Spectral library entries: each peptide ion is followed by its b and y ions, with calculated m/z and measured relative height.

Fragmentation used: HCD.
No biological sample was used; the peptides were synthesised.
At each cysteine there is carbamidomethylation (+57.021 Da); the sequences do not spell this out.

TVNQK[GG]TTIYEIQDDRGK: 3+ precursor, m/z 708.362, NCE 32
147.113: 90 = y1 | 180.621: 30 = y3 2+ | 201.123: 440 = b2 | 204.134: 50 = y2 | 315.166: 110 = b3 |
359.678: 50 = y6 2+ | 360.235: 250 = y3 | 416.220: 130 = y7 2+ | 443.225: 50 = b4 | 475.262: 380 = y4 |
480.741: 50 = y8 2+ | 562.273: 220 = y9 2+ | 590.289: 570 = y5 | 618.815: 90 = y10 2+ | 669.338: 190 = y11 2+ |
685.363: 60 = b5 | 718.348: 1000 = y6 | 719.862: 210 = y12 2+ | 786.410: 30 = b6 | 831.432: 740 = y7 |
840.931: 250 = y13 2+ | 887.458: 110 = b7 | 904.961: 80 = y14 2+ | 960.474: 680 = y8 | 961.982: 290 = y15 2+ |
1000.542: 80 = b8 | 1123.538: 760 = y9 | 1236.622: 180 = y10 | 1337.670: 190 = y11 | 1438.717: 210 = y12

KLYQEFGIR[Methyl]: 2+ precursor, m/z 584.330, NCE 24
189.135: 100 = y1 | 242.186: 180 = b2 | 359.240: 60 = y3 | 405.250: 90 = b3 | 463.740: 70 = y7 2+ |
506.309: 160 = y4 | 520.282: 30 = y8 2+ | 533.308: 10 = b4 | 635.351: 220 = y5 | 662.351: 50 = b5 |
763.410: 290 = y6 | 809.419: 30 = b6 | 926.473: 1000 = y7 | 979.525: 90 = b8 | 1039.557: 590 = y8

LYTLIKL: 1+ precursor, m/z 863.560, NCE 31
260.197: 560 = y2 | 277.155: 300 = b2 | 373.281: 210 = y3 | 378.202: 1000 = b3 | 486.365: 90 = y4 |
491.286: 620 = b4 | 587.413: 130 = y5 | 604.370: 150 = b5 | 732.465: 30 = b6

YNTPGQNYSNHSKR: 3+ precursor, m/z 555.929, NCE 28
175.119: 20 = y1 | 278.114: 240 = b2 | 379.161: 90 = b3 | 390.246: 20 = y3 | 503.247: 20 = y8 2+ |
527.305: 10 = y4 | 567.276: 40 = y9 2+ | 595.787: 130 = y10 2+ | 641.348: 10 = y5 | 644.313: 1000 = y11 2+ |
694.837: 370 = y12 2+ | 728.380: 30 = y6 | 751.858: 80 = y13 2+ | 891.443: 10 = y7 | 1005.486: 20 = y8